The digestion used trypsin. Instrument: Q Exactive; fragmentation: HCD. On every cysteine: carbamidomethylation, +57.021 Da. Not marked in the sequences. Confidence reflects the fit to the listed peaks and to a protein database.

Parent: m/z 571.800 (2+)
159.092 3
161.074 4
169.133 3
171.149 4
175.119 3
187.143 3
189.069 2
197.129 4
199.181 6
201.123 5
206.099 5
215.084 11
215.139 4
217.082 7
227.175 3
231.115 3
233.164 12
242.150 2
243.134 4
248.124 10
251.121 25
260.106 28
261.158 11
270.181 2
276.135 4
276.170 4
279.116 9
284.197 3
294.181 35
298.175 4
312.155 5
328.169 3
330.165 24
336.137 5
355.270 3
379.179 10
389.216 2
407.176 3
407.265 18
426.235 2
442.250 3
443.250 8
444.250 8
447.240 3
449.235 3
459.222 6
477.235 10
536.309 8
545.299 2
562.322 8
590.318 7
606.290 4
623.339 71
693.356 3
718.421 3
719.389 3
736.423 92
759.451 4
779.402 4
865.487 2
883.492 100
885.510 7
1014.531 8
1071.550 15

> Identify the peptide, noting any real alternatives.
1. AGMFLSELFK: very strong, 99%

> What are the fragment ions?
{"294.181": "y2", "407.265": "y3", "536.309": "y4", "623.339": "y5", "736.423": "y6", "883.492": "y7", "442.250": "y7^2", "1014.531": "y8", "1071.550": "y9", "260.106": "b3", "407.176": "b4", "276.170": "y2-H2O", "865.487": "y7-H2O", "379.179": "a4", "161.074": "internal-GM-CO", "189.069": "internal-GM", "201.123": "internal-LS", "215.139": "internal-EL-CO", "217.082": "internal-SE", "233.164": "internal-FL-CO", "243.134": "internal-EL", "251.121": "internal-MF-CO", "261.158": "internal-FL", "279.116": "internal-MF", "312.155": "internal-LSE-H2O", "330.165": "internal-LSE", "336.137": "internal-GMF", "443.250": "internal-LSEL", "477.235": "internal-FLSE"}

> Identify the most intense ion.
At m/z 883.492 the ion is y7, which denotes the last 7 residues (FLSELFK), charge 1+.

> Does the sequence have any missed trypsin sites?
It has none.

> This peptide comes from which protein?
DUF505 domain-containing protein (aq_752, O66955), residues 507 to 516.

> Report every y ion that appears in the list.
y2, y3, y4, y5, y6, y7, y8 and y9.